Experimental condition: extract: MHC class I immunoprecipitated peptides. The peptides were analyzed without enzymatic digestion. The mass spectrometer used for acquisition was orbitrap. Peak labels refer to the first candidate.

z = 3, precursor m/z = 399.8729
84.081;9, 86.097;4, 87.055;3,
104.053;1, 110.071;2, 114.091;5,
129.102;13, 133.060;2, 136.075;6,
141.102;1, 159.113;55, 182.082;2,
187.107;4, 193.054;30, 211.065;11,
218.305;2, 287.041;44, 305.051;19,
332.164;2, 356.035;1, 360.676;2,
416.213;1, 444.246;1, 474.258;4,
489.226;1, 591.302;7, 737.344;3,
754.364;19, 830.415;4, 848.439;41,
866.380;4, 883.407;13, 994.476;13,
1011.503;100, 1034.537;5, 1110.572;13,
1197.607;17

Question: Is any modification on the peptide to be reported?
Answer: None.

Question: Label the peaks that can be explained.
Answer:
182.082	y1 +Y
754.364	y5
883.407	y6 +E
1011.503	y7 +K
1110.572	y8 +V
187.107	b2 +SV
444.246	b4 +KE
737.344	y5-NH3
866.380	y6-NH3
994.476	y7-NH3
159.113	a2
1197.607	parent
84.081	imm. K-NH3
104.053	imm. M
136.075	imm. Y

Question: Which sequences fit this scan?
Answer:
- SVKEMRERY: very strong, 99%

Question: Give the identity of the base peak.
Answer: You are looking at y7 at m/z 1011.503, which corresponds to the last 7 residues (KEMRERY), charge 1+.